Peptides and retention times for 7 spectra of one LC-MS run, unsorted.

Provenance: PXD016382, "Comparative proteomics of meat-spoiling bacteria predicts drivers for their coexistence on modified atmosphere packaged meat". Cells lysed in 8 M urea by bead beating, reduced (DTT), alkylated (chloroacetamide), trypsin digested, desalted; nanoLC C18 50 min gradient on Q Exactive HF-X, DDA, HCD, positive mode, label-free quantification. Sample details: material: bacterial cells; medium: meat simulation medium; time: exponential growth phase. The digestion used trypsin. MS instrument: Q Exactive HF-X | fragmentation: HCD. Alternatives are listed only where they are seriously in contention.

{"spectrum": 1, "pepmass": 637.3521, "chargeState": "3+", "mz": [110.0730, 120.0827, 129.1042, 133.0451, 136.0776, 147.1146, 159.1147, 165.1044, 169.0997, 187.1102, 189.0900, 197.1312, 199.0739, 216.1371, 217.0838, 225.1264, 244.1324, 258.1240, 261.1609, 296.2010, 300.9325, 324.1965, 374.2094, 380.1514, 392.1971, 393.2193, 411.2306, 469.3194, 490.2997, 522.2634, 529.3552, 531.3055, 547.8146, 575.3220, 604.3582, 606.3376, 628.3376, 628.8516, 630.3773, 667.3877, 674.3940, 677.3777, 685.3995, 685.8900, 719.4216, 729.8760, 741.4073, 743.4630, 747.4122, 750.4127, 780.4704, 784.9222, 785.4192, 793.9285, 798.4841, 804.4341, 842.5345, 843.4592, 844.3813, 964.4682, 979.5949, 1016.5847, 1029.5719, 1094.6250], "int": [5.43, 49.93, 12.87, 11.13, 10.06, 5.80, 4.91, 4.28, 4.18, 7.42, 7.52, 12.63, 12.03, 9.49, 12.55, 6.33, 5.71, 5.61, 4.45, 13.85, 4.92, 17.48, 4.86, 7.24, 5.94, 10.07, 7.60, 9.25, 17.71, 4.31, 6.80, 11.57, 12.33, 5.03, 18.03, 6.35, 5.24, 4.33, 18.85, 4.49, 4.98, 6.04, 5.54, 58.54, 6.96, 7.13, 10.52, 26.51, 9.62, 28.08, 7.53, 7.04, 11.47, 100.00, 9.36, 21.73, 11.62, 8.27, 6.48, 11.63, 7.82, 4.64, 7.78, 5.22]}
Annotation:
147.11	y1 +K
531.31	y4 +NNR
630.38	y5 +V
743.46	y6 +I
842.53	y7 +V
979.59	y8 +H
490.30	y8++
1094.63	y9 +D
547.81	y9++
604.36	y10++ +L
685.89	y11++ +Y
750.41	y12++ +E
793.93	y13++ +S
843.46	y14++ +V
225.13	b2 +[Gln->pyro-Glu]-QL
324.20	b3 +V
411.23	b4 +S
129.10	y1-H2O
677.38	y11-NH3++
741.41	y12-H2O++
784.92	y13-H2O++
785.42	y13-NH3++
393.22	b4-H2O
522.26	b5-H2O
197.13	a2
296.20	a3
159.11	int VS-CO
169.10	int VS-H2O
187.11	int VS
189.09	int SE-CO
199.07	int SE-H2O
217.08	int SE
380.15	int SEY
110.07	imm(H)
136.08	imm(Y)
Best hit: [Gln->pyro-Glu]-QLVSEYLDHVIVNNRK (very strong)
RT (min): 55.9

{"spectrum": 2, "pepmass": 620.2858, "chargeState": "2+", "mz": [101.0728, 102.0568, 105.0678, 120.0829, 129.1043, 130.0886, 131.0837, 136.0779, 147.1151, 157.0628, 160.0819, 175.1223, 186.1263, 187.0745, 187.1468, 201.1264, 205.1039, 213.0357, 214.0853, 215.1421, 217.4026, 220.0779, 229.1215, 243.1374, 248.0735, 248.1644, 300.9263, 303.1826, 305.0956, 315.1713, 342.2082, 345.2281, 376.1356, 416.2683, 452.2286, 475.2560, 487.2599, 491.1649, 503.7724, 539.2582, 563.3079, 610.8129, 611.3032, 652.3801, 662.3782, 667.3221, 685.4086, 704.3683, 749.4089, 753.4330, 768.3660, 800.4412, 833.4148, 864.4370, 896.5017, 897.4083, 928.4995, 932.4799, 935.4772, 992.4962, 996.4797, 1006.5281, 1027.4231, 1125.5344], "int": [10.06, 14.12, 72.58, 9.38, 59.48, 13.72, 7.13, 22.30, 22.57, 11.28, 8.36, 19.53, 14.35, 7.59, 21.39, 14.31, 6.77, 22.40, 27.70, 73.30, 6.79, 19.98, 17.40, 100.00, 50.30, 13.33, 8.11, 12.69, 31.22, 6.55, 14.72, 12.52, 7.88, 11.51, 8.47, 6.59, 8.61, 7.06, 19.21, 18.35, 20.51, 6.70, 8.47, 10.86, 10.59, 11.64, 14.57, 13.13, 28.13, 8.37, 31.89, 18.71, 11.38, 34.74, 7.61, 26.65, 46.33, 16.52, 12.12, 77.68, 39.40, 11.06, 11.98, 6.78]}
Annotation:
175.12	y1 +R
303.18	y2 +Q
416.27	y3 +I
563.31	y4 +M[Oxidation]
662.38	y5 +V
749.41	y6 +S
864.44	y7 +D
935.48	y8 +A
992.50	y9 +G
248.07	b2 +SC[Carbamidomethyl]
305.10	b3 +G
376.14	b4 +A
491.16	b5 +D
685.41	y6-CH4SO
800.44	y7-CH4SO
928.50	y9-CH4SO
220.08	a2
101.07	imm(Q)
Best hit: SC[Carbamidomethyl]GADSVM[Oxidation]IQR (very strong)
Likely interfering peptide: IEVETQSTM[Oxidation]GK/2 at m/z 619.81, with y1 147.12, b2 243.14, b3 342.21, y4 452.23, y5 539.26, y6 667.32, y7 768.37, y8 897.41, y9 996.48, y10 1125.53
RT (min): 30.6

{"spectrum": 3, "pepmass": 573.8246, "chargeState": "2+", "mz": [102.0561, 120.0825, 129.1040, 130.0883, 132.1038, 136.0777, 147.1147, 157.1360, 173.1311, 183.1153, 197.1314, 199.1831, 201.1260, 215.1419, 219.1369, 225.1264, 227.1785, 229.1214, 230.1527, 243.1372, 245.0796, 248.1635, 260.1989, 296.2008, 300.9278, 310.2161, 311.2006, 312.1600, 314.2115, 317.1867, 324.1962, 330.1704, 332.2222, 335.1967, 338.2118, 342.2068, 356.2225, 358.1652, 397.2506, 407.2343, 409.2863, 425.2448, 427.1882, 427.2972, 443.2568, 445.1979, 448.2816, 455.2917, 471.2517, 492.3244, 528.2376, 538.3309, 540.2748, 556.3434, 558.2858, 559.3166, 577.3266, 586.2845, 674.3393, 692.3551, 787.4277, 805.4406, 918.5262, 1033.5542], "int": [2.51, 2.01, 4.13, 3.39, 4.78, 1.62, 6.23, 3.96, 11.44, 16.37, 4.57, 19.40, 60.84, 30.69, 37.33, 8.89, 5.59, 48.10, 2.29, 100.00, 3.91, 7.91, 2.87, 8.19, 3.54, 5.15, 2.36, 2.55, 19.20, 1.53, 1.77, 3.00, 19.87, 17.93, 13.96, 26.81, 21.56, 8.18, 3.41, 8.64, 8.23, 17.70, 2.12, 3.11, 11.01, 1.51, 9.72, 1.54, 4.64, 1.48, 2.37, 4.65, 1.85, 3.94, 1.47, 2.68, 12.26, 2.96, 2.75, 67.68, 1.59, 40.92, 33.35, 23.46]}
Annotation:
147.11	y1 +K
248.16	y2 +T
335.20	y3 +S
448.28	y4 +L
577.33	y5 +E
692.36	y6 +D
805.44	y7 +I
918.53	y8 +L
1033.55	y9 +D
229.12	b2 +LD
342.21	b3 +L
455.29	b4 +I
129.10	y1-H2O
130.09	y1-NH3
230.15	y2-H2O
317.19	y3-H2O
559.32	y5-H2O
674.34	y6-H2O
787.43	y7-H2O
324.20	b3-H2O
201.13	a2
314.21	a3
427.30	a4
199.18	int LI-CO
215.14	int EL-CO
225.13	int EL-H2O
227.18	int LI
243.14	int EL
245.08	int DE
312.16	int ELS-H2O
330.17	int ELS
358.17	int IDE
445.20	int DELS
471.25	int LIDE
102.06	imm(E)
Best hit: LDLIDELSTK (very strong)
RT (min): 54.9

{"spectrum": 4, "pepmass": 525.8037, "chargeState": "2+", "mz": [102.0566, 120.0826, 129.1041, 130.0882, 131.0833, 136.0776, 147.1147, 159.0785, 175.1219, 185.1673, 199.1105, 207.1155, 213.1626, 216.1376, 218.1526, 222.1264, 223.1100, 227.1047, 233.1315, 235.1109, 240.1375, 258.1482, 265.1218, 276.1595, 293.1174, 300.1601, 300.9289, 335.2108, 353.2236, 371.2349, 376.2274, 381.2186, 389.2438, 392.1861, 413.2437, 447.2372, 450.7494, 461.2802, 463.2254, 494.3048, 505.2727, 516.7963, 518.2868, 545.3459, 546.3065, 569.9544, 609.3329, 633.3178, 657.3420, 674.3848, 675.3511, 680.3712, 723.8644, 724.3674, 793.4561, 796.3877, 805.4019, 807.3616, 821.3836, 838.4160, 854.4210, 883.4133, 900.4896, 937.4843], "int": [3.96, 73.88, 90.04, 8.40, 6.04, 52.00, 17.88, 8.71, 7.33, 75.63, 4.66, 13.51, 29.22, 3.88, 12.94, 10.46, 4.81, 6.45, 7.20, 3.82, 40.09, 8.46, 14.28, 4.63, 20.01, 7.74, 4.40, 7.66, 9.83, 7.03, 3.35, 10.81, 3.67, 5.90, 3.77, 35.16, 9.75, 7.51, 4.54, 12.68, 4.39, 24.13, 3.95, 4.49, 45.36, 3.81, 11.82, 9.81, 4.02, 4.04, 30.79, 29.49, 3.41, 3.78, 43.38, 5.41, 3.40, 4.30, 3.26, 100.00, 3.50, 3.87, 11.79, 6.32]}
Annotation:
147.11	y1 +K
218.15	y2 +A
381.22	y3 +Y
494.30	y4 +L
609.33	y5 +D
680.37	y6 +A
793.46	y7 +L
461.28	y8++ +K
258.15	b2 +EK
371.23	b3 +L
129.10	y1-H2O
130.09	y1-NH3
240.14	b2-H2O
353.22	b3-H2O
102.06	a1
516.80	p-H2O++
300.16	int LAD
392.19	int DLY
413.24	int LADL
463.23	int ADLY
136.08	imm(Y)
Best hit: EKLADLYAK (very strong)
Likely interfering peptide: LVYEVGTNR/2 at m/z 525.79, with y1 175.12, b2 213.16, b3 376.23, y4 447.24, b4 505.27, y5 546.31, y6 675.35, y7 838.42, y8 937.48
RT (min): 35.4

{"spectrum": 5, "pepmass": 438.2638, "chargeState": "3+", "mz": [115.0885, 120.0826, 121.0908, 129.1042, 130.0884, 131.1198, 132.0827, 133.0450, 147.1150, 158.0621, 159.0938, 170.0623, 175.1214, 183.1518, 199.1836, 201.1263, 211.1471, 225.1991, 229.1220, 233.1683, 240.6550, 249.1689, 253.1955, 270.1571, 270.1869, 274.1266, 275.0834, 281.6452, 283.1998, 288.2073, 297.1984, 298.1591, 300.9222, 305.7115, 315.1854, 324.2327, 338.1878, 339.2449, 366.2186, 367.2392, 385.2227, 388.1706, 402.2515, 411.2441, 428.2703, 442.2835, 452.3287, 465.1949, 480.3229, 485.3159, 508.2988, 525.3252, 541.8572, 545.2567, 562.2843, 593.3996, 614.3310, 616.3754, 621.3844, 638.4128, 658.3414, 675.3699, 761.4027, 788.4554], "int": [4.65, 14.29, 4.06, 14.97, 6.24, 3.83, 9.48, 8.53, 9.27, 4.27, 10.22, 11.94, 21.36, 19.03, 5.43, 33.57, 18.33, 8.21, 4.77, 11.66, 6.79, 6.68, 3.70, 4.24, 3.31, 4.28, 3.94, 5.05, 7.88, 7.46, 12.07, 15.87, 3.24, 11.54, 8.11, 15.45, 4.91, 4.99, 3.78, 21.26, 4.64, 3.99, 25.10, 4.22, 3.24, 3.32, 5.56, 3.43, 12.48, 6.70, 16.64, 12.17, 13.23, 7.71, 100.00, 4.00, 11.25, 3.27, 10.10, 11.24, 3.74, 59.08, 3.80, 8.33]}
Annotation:
175.12	y1 +R
288.21	y2 +L
402.25	y3 +N
562.28	y4 +C[Carbamidomethyl]
281.65	y4++
675.37	y5 +L
338.19	y5++
788.46	y6 +I
315.19	b2 +WK
525.33	b4 +PI
638.41	b5 +I
385.22	y3-NH3
545.26	y4-NH3
658.34	y5-NH3
298.16	b2-NH3
508.30	b4-NH3
621.38	b5-NH3
183.15	int PI-CO
211.15	int PI
274.13	int LC[Carbamidomethyl]
275.08	int C[Carbamidomethyl]N
324.23	int PII
339.24	int KPI
388.17	int LC[Carbamidomethyl]N
452.33	int KPII
133.05	imm(C(cam))
159.09	imm(W)
Best hit: WKPIILC[Carbamidomethyl]NLR (very strong)
RT (min): 50.4

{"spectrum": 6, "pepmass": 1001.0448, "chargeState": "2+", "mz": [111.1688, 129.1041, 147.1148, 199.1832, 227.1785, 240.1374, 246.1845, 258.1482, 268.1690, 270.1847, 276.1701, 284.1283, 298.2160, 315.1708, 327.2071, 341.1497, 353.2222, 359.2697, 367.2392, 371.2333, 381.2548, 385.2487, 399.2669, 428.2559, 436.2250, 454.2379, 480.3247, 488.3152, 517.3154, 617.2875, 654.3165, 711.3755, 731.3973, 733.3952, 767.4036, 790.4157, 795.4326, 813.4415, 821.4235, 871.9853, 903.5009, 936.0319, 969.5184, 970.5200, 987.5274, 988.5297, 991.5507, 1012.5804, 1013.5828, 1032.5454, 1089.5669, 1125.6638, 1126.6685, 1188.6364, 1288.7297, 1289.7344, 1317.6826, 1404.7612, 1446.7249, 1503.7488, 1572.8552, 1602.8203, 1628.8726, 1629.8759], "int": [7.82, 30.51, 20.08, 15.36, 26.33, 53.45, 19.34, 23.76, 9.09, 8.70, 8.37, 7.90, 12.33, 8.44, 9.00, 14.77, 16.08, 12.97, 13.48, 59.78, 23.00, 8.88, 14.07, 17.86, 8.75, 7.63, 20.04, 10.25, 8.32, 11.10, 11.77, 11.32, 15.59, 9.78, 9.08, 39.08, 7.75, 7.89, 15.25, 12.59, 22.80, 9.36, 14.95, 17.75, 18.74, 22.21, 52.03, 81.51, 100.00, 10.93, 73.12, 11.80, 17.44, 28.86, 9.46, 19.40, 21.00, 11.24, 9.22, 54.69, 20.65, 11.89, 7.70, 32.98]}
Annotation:
276.17	y2 +TR
517.32	y4 +QL
733.40	y6 +SE
790.42	y7 +G
903.50	y8 +L
1032.55	y9 +E
1089.57	y10 +G
1188.64	y11 +V
1317.68	y12 +E
1446.72	y13 +E
1503.75	y14 +G
1602.82	y15 +V
227.18	b2 +LL
298.22	b3 +A
399.27	b4 +T
813.44	b8
381.25	b4-H2O
480.32	b5-H2O
795.43	b8-H2O
199.18	a2
385.25	int LATV
Best hit: LLATVGEEVGELGSEQLTR (very strong)
Likely interfering peptide: EKIGPADYIPALNEELVK/2 at m/z 1000.06, with y1 147.11, y2 246.18, b2 258.15, y3 359.27, b3 371.23, b4 428.26, y4 488.32, b7 711.38, b9 987.53, y9 1012.58, y10 1125.66, y11 1288.73, y15 1628.87
RT (min): 54.7

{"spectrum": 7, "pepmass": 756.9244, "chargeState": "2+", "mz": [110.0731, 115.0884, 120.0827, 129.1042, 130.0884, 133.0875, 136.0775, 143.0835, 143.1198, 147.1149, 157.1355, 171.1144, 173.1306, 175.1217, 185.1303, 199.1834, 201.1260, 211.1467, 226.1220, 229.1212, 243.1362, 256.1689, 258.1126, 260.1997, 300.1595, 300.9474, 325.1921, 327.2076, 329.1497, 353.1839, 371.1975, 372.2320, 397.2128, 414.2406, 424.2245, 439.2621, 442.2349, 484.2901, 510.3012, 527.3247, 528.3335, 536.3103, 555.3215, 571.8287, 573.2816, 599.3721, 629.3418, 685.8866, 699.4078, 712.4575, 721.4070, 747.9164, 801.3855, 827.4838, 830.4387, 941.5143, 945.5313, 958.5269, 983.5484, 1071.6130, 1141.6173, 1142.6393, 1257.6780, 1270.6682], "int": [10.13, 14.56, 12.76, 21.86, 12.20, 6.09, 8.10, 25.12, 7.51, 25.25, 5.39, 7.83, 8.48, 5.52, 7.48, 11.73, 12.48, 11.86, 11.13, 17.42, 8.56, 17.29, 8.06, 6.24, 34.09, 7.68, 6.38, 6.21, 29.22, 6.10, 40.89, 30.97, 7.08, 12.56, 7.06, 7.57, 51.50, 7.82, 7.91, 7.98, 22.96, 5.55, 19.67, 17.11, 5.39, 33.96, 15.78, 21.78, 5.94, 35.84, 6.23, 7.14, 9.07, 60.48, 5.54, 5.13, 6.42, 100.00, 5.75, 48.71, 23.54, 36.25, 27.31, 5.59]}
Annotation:
147.11	y1 +K
372.23	y3 +PQ
528.33	y4 +R
599.37	y5 +A
712.46	y6 +I
827.48	y7 +D
958.53	y8 +M
1071.61	y9 +L
536.31	y9++
571.83	y10++ +A
1257.68	y11 +D
629.34	y11++
685.89	y12++ +L
721.41	y13++ +A
143.08	b2 +AA
256.17	b3 +L
371.20	b4 +D
442.23	b5 +A
555.32	b6 +L
801.39	b8 +MD
1141.62	b11 +IAR
129.10	y1-H2O
130.09	y1-NH3
353.18	b4-H2O
424.22	b5-H2O
115.09	a2
414.24	a5
527.32	a6
747.92	p-H2O++
157.14	int AL-CO
185.13	int AL
201.13	int LD-CO
226.12	int PQ
229.12	int LD
300.16	int ALD
Best hit: AALDALMDIARPQK (very strong)
RT (min): 53.8